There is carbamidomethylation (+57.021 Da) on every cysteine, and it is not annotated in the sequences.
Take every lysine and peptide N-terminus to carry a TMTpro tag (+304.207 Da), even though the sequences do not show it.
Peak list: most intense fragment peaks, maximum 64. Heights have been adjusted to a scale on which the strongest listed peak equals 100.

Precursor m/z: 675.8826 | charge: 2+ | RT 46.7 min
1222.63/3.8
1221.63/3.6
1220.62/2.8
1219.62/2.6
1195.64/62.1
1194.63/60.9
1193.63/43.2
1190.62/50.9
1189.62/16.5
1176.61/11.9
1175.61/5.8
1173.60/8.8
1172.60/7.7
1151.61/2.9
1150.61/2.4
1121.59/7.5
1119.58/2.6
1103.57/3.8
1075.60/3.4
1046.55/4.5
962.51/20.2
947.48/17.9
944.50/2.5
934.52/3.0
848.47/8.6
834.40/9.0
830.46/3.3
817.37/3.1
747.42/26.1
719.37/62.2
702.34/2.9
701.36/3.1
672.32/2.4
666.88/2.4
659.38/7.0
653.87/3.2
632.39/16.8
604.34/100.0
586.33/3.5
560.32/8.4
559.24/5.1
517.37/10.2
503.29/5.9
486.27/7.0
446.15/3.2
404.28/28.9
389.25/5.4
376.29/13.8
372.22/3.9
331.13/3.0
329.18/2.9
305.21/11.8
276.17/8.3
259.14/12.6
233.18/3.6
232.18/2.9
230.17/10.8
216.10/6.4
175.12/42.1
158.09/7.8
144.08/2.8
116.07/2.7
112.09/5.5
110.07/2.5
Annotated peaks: 175.12 y1+ +R | 276.17 y2+ +T | 389.25 y3+ +I | 503.29 y4+ +N | 604.34 y5+ +T | 719.37 y6+ +D | 834.40 y7+ +D | 947.48 y8+ +I | 404.28 b1+ +V | 517.37 b2+ +I | 632.39 b3+ +D | 747.42 b4+ +D | 848.47 b5+ +T | 962.51 b6+ +N | 1075.60 b7+ +I | 158.09 y1-NH3+ | 259.14 y2-NH3+ | 372.22 y3-NH3+ | 486.27 y4-NH3+ | 586.33 y5-H2O+ | 701.36 y6-H2O+ | 702.34 y6-NH3+ | 817.37 y7-NH3+ | 830.46 b5-H2O+ | 944.50 b6-H2O+ | 376.29 a1+ | 934.52 a6+ | 666.88 precursor-H2O++ | 216.10 int(TN) | 329.18 int(TNI) | 331.13 int(DTN) | 446.15 int(DDTN) | 112.09 immonium R-NH3 | 305.21 tag ion
Shortlist:
1. VIDDTNITR	99%
Formula: C51[13C]7H100N14[15N]2O20 | Explained intensity: 57% | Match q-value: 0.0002 | Protein: Keratin, type I cytoskeletal 18 (KRT18, P05783) | Neutral mass: 1349.751 Da | Order not shown by the fragments: none

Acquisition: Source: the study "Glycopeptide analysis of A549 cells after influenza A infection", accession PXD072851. Conditions of this sample: organism: Homo sapiens; influenza A virus; strain: A549; material: cells; fraction: F13. Proteins were digested with trypsin. The data were collected using HCD fragmentation.